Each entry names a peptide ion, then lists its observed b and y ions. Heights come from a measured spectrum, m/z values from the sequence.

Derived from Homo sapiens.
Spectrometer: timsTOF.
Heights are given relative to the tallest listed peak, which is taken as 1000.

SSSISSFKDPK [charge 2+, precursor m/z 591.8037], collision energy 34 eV
```text
244.166|685 [y(2)]
359.193|194 [y(3)]
375.187|86 [b(4)]
462.219|143 [b(5)]
634.356|237 [y(5)]
696.320|176 [b(7)]
721.388|240 [y(6)]
808.420|1000 [y(7)]
921.504|247 [y(8)]
939.442|620 [b(9)]
1008.536|215 [y(9)]
```

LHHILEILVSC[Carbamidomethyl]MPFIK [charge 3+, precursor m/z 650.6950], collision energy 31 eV
```text
428.756|1000 [b(7)++]
504.318|250 [y(4)]
635.359|656 [y(5)]
856.504|615 [b(7)]
882.421|771 [y(7)]
981.490|552 [y(8)]
```

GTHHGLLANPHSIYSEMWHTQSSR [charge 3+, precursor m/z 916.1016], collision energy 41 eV
```text
433.194|409 [b(4)]
451.236|528 [b(9)++]
490.216|535 [b(5)]
578.289|553 [y(5)]
581.259|547 [y(9)++]
603.300|176 [b(6)]
715.348|403 [y(6)]
749.881|1000 [b(14)++]
787.421|358 [b(8)]
901.427|226 [y(7)]
901.464|214 [b(9)]
923.439|440 [b(17)++]
1072.503|528 [y(18)++]
1135.532|358 [b(20)++]
1157.555|365 [y(20)++]
1161.511|321 [y(9)]
1199.561|239 [b(21)++]
1248.543|296 [y(10)]
1411.606|308 [y(11)]
1524.690|57 [y(12)]
```

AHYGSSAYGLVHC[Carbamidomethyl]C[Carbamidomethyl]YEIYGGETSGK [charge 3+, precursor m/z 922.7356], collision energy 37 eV
```text
209.103|397 [b(2)]
372.167|412 [b(3)]
578.278|351 [y(6)]
674.289|481 [b(7)]
1169.509|534 [y(21)++]
1198.020|1000 [y(22)++]
1238.520|542 [b(22)++]
1279.552|76 [y(23)++]
```

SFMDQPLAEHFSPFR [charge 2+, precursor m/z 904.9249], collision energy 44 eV
```text
366.148|929 [b(3)]
419.240|682 [y(3)]
481.175|248 [b(4)]
506.272|496 [y(4)]
609.234|575 [b(5)]
653.341|504 [y(5)]
790.399|221 [y(6)]
890.408|106 [b(8)]
919.442|381 [y(7)]
990.479|788 [y(8)]
1019.450|230 [b(9)]
1103.563|1000 [y(9)]
1156.509|80 [b(10)]
1200.616|292 [y(10)]
1303.578|239 [b(11)]
1328.675|513 [y(11)]
```

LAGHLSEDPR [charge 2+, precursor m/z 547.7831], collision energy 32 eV
```text
175.119|442 [y(1)]
272.172|1000 [y(2)]
379.209|783 [b(4)]
492.293|408 [b(5)]
603.273|850 [y(5)]
708.367|400 [b(7)]
716.357|800 [y(6)]
823.394|483 [b(8)]
910.438|558 [y(8)]
981.475|792 [y(9)]
```

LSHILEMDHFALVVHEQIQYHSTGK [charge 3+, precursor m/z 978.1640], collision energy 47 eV
```text
338.182|714 [b(3)]
392.214|1000 [y(4)]
451.266|786 [b(4)]
470.234|428 [b(8)++]
647.816|979 [b(11)++]
664.323|939 [y(11)++]
693.393|990 [b(6)]
704.358|500 [b(12)++]
753.892|806 [b(13)++]
763.392|857 [y(13)++]
819.934|510 [y(14)++]
820.395|224 [y(7)]
824.433|847 [b(7)]
933.479|612 [y(8)]
936.477|979 [b(16)++]
997.516|704 [y(17)++]
1076.519|377 [b(9)]
1190.580|377 [y(10)]
1298.155|531 [y(22)++]
1327.639|388 [y(11)]
```

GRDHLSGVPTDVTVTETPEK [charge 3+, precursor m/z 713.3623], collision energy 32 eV
```text
362.180|491 [b(7)++]
373.208|370 [y(3)]
466.216|324 [b(4)]
559.782|630 [y(10)++]
568.278|1000 [b(11)++]
579.300|399 [b(5)]
658.833|249 [y(12)++]
666.332|191 [b(6)]
704.346|711 [y(6)]
723.353|318 [b(7)]
803.415|405 [y(7)]
822.422|804 [b(8)]
904.462|139 [y(8)]
905.465|324 [y(17)++]
919.474|422 [b(9)]
1020.522|202 [b(10)]
1219.605|318 [y(11)]
1316.658|301 [y(12)]
```

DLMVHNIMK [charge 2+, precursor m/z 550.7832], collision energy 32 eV
```text
360.159|527 [b(3)]
391.237|411 [y(3)]
459.227|411 [b(4)]
505.280|1000 [y(4)]
596.286|445 [b(5)]
642.339|363 [y(5)]
710.329|356 [b(6)]
741.408|438 [y(6)]
823.413|370 [b(7)]
872.448|582 [y(7)]
```

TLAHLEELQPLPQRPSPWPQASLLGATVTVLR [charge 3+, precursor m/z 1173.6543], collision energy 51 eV
```text
536.319|837 [b(5)]
665.362|446 [b(6)]
854.991|98 [y(16)++]
907.488|946 [b(8)]
929.578|239 [y(9)]
1035.547|1000 [b(9)]
1137.640|293 [y(21)++]
1242.708|543 [y(23)++]
1352.234|924 [b(24)++]
1363.279|120 [y(25)++]
1425.842|554 [y(14)]
```

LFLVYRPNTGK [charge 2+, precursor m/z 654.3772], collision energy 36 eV
```text
374.244|1000 [b(3)]
516.278|674 [y(5)]
672.379|279 [y(6)]
835.442|663 [y(7)]
934.510|732 [y(8)]
1047.595|256 [y(9)]
1104.620|709 [b(9)]
1194.663|360 [y(10)]
```

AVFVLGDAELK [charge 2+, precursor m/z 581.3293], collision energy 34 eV
```text
318.181|563 [b(3)]
389.239|748 [y(3)]
460.277|485 [y(4)]
575.304|922 [y(5)]
632.325|728 [y(6)]
745.409|835 [y(7)]
844.477|806 [y(8)]
991.546|204 [y(9)]
1090.614|1000 [y(10)]
```

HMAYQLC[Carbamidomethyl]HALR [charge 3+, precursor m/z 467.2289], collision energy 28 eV
```text
269.107|72 [b(2)]
340.144|840 [b(3)]
359.240|168 [y(3)]
496.299|944 [y(4)]
503.207|416 [b(4)]
521.223|88 [b(8)++]
530.771|856 [y(8)++]
566.290|432 [y(9)++]
631.266|440 [b(5)]
631.810|1000 [y(10)++]
656.330|496 [y(5)]
769.414|472 [y(6)]
897.472|168 [y(7)]
904.380|728 [b(7)]
1060.536|192 [y(8)]
```

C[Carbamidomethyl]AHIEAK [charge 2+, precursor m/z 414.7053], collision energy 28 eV
```text
347.193|927 [y(3)]
369.134|988 [b(3)]
460.277|915 [y(4)]
482.218|219 [b(4)]
597.336|1000 [y(5)]
611.261|744 [b(5)]
668.373|890 [y(6)]
```